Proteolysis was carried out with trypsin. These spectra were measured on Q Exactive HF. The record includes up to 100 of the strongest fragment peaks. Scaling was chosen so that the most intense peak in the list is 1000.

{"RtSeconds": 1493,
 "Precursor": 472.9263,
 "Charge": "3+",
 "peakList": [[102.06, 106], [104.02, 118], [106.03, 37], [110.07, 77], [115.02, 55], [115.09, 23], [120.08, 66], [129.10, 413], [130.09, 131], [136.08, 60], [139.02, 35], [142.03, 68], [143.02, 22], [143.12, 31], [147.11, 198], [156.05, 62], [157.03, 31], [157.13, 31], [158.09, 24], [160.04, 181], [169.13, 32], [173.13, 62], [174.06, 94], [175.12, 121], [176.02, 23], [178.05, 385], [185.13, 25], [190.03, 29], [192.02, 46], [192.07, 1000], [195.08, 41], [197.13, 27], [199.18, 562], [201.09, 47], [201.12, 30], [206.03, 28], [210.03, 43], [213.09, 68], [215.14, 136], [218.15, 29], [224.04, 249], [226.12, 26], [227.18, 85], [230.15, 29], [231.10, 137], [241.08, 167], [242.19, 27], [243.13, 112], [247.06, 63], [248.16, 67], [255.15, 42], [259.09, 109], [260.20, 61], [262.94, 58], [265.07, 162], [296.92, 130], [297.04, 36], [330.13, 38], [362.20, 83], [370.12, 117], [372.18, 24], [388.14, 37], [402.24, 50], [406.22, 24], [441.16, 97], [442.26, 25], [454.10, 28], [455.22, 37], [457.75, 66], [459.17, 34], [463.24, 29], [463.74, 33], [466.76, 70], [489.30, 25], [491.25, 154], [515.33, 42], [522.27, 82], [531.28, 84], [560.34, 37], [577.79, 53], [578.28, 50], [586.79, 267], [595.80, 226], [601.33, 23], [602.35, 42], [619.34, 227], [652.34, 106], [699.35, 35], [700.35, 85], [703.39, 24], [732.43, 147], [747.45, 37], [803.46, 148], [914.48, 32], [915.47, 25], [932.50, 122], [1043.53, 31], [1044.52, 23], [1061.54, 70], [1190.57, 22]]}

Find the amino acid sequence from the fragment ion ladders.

Precursor m/z = 472.9263, charge = 3+, neutral mass = 1415.757 Da.

From the C-terminus, the y series, with water plus one proton (19.018) as its origin:
y1 147.11: +128.09 = K
y2 248.16: +101.05 = T
y3 362.20: +114.04 = N
y4 491.25: +129.05 = E
y5 619.34: +128.09 = K
y6 732.43: +113.09 = L/I
y7 803.46: +71.03 = A
y8 932.50: +129.04 = E
y9 1061.54: +129.04 = E
From the final y ion to the full peptide (MH+): 355.22 = residues left unassigned

Putting the steps together: [355.22 Da]EEALKENTK. This is not a full sequence. Mass does not tell L from I, so L stands for either.

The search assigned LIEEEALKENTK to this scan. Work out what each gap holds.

355.22 = LIE (calculated 355.211)
Calculated mass 1415.751 Da; observed 1415.757 Da.

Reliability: 0.99
Peaks accounted for:
a2 199.18
y1-H2O 129.10
y10-H2O^2 586.79
y5 619.34
y10^2 595.80
y1 147.11
y4 491.25
y7 803.46
y6 732.43
y1-NH3 130.09
y8 932.50
internal-EEE-H2O 370.12
y11^2 652.34
imm. E 102.06
b2 227.18
y9^2 531.28
y3 362.20
y9-H2O^2 522.27
y8^2 466.76
y9 1061.54
y2 248.16
y8-H2O^2 457.75
y7^2 402.24
internal-EEA 330.13
internal-EEE 388.14
internal-EEEA 459.17
y8-H2O 914.48
y9-H2O 1043.53
y2-H2O 230.15
internal-EALK 442.26
y8-NH3 915.47
internal-IEE 372.18
y5-H2O 601.33
y9-NH3 1044.52